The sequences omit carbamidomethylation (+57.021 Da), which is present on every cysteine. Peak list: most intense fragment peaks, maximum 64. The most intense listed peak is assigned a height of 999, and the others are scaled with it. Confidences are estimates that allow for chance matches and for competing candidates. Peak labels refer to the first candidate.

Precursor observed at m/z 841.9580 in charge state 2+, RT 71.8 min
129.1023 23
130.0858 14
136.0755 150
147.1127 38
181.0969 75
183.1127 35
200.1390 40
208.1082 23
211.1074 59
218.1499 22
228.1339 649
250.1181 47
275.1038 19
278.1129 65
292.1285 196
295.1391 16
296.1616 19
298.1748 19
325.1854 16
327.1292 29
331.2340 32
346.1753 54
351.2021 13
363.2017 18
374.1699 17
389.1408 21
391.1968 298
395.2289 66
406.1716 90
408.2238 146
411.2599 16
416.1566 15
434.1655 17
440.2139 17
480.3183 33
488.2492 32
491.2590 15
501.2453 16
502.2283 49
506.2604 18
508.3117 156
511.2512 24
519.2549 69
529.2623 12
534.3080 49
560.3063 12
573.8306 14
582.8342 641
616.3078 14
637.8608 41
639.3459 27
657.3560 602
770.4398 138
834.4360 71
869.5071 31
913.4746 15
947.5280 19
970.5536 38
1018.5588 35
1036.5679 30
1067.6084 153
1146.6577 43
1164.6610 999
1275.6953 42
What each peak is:
y1-H2O	129.1023
y1-NH3	130.0858
Imm-Y	136.0755
y1	147.1127
a2	200.1390
b2-NH3	211.1074
y2	218.1499
b2	228.1339
NY-CO internal	250.1181
NY internal	278.1129
YQ internal	292.1285
PPT internal	296.1616
PTV internal	298.1748
IPGG internal	325.1854
PGGD internal	327.1292
y3	331.2340
a3	363.2017
b3-NH3	374.1699
b3	391.1968
PPTV internal	395.2289
NYQ internal	406.1716
PTVI internal	411.2599
PGGDL internal	440.2139
a4	491.2590
b4-H2O	501.2453
b4-NH3	502.2283
PPTVI internal	508.3117
PGGDLA internal	511.2512
b4	519.2549
y11 2+	534.3080
y6	560.3063
y12-H2O 2+	573.8306
y12 2+	582.8342
b5	616.3078
y13-H2O 2+	637.8608
y7-H2O	639.3459
y7	657.3560
y8	770.4398
y9	869.5071
b8	913.4746
y10	970.5536
y11	1067.6084
y12-H2O	1146.6577
y12	1164.6610
y13-NH3	1275.6953
Rank 1: INYQPPTVIPGGDLAK - very strong, 99%
Modified residues: none
Elemental formula: C77H123N19O23
Explained intensity: 88%
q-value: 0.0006
Cleavage: one end was not made by the enzyme
Order not shown by the fragments: I1-N2, G11-D13

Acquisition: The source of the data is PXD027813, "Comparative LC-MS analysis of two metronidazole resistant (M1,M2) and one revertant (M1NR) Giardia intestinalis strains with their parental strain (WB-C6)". The analysed material came from Giardia lamblia ATCC 50803. Recorded for this sample: material: trophozoite cells; medium: TYI-S-33; strain: WB-C6; genotype: parental, metronidazole sensitive. Enzyme: trypsin. Precursors were fragmented using HCD; instrument: Q Exactive Plus.